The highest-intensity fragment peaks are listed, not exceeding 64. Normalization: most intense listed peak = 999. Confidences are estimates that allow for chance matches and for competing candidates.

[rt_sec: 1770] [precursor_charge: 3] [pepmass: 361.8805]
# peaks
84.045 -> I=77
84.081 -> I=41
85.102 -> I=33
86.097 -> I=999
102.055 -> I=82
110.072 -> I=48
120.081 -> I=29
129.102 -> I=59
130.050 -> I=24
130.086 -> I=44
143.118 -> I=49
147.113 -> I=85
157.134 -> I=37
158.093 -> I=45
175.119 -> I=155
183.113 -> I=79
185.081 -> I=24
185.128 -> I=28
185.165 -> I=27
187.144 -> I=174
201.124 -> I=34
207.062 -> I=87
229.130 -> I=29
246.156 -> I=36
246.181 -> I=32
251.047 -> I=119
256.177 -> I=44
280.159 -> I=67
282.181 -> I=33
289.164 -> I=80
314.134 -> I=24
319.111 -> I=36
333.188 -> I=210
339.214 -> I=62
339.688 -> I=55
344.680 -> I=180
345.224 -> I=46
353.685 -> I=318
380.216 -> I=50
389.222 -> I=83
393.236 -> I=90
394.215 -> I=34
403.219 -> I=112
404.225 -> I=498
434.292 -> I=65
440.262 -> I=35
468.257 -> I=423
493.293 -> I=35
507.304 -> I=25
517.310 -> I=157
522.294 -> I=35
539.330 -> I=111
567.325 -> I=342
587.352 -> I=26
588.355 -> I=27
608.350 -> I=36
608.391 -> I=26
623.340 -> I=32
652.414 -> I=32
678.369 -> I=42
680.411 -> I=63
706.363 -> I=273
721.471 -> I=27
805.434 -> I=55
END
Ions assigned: 84.05 immonium E-H2O; 86.10 immonium L/I; 102.06 immonium E; 157.13 int LA-CO; 158.09 y1-NH3+; 175.12 y1+; 185.13 int LA; 229.13 y2-NH3+; 246.16 y2+; 333.19 y3+; 339.21 b3+; 404.23 y4+; 440.26 a4+; 468.26 b4+; 517.31 y5+; 539.33 a5+; 567.33 b5+; 652.41 a6+; 680.41 b6+
Proposed sequence: [+26.0157]-RGVEVLASAR
Assignment confidence: 75%
Competing matches: -

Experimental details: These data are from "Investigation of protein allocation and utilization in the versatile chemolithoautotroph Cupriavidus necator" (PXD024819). Organism: Cupriavidus necator H16. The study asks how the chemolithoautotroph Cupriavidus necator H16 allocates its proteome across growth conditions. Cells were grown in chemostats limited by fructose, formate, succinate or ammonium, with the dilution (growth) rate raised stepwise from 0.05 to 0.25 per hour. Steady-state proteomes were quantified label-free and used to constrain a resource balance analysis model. Recorded for this sample: strain: H16 (DSM 428); genome: GCA_000009285.2; material: whole cells; setting: chemostat steady state; medium: minimal medium, ammonium limitation (fructose carbon source); dilution rate: 0.20 per hour. Proteolytic enzyme: trypsin. Mass spectrometer Q Exactive HF, fragmentation HCD.